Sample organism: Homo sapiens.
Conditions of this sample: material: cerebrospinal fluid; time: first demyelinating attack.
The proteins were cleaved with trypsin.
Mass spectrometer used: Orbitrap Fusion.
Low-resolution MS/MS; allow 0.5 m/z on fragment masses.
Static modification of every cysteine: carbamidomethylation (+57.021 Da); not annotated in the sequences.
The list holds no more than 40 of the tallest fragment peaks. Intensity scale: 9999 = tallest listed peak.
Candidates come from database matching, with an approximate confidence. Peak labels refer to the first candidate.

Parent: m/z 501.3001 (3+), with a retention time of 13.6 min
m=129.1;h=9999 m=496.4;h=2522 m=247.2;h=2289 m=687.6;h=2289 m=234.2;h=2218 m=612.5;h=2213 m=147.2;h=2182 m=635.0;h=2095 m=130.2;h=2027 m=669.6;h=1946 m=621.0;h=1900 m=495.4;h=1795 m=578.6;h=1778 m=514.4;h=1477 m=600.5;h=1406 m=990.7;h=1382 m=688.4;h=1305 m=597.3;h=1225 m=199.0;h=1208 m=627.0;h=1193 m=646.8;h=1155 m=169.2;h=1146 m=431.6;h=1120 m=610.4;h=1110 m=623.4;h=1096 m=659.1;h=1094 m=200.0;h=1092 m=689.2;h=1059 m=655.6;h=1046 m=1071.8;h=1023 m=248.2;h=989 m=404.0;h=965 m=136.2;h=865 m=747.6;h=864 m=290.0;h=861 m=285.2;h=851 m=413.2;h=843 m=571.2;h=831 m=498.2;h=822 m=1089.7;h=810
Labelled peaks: 147.2 is y1+ +K; 234.2 is y2+ +S; 747.6 is y6+; 431.6 is y7++ +N; 990.7 is y8+ +E; 1089.7 is y9+ +V; 659.1 is y11++ +VK; 687.6 is y12++ +G; 285.2 is b3+ +KGV; 413.2 is b4+ +K; 578.6 is b10++; 635.0 is b11++ +L; 129.1 is y1-H2O+; 600.5 is y10-H2O++; 169.2 is b2-NH3+; 623.4 is b6-H2O+; 669.6 is b12-H2O++
Top candidate: KGVKVENRPFLSK - 0.99
Theoretical neutral mass: 1500.8776 Da | Precursor error: +0.5 ppm | Cleavages seen: 10 of 12 | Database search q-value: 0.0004 | Protein match: Neurotrimin (NTM, Q9P121) | Position in protein: 267-279 | Species: Homo sapiens | Precursor neutral mass: 1500.878 Da